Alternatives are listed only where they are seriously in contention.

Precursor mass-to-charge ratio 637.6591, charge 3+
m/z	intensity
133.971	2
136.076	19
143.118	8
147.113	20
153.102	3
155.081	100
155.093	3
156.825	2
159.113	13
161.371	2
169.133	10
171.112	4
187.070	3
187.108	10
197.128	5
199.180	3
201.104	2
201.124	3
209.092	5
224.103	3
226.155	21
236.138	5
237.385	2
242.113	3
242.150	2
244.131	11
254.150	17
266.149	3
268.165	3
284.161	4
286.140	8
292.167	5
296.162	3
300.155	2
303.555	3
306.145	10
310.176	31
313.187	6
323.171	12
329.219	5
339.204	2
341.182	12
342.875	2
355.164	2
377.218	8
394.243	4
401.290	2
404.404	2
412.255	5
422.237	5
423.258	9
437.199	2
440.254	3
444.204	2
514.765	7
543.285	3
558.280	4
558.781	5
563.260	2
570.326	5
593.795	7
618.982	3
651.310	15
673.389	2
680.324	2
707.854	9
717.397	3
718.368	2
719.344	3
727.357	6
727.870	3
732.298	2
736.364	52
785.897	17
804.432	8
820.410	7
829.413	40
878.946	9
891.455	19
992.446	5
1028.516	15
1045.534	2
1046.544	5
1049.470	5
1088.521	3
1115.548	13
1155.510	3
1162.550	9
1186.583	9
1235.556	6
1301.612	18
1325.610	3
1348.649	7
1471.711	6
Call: GPVSVGIDASHSSFFLYK
Chance of being right: 99%
Modified residues: none
Chemical formula: C89H131N21O26
Monoisotopic mass: 1909.9574 Da
Share of listed intensity explained: 80%
Backbone bonds with an ion: 16 of 17
From protein: Cathepsin S (CTSS, P25326)
Residues: 246-263
Organism: Bos taurus
Order not shown by the fragments: G1-P2
Peak identities:
ion	m/z
Imm-Y	136.08
int(GI-28)	143.12
y1	147.11
b2	155.08
int(VS-28)	159.11
int(PV-28)	169.13
int(GI)	171.11
int(DA)	187.07
int(VS)	187.11
int(PV)	197.13
a3	226.16
b3-18	236.14
int(SVG)	244.13
b3	254.15
int(PVS-18)	266.15
int(PVS)	284.16
int(GID)	286.14
y2-18	292.17
int(IDA)	300.16
y2	310.18
a4	313.19
b4-18	323.17
b4	341.18
a5	412.26
b5-18	422.24
y3	423.26
b5	440.25
y8^2	514.77
y9^2	558.28
y9^2 iso1	558.78
y4	570.33
y10^2	593.80
y11^2	651.31
y12^2	707.85
y5	717.40
y13-18^2	727.36
y13^2	736.36
y14^2	785.90
y6	804.43
y15-18^2	820.41
y15^2	829.41
y16^2	878.95
y7	891.46
y8	1028.52
y9	1115.55
y10	1186.58
y11	1301.61
y13	1471.71

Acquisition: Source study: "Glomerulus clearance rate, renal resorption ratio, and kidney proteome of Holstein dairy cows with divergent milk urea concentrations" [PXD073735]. The biological source of the sample is Bos taurus. Sample conditions: strain: German Holstein; material: kidney cortex and medulla; medium: total mixed ration, 15% crude protein. Proteolytic enzyme: trypsin. Spectra were acquired on Q Exactive HF.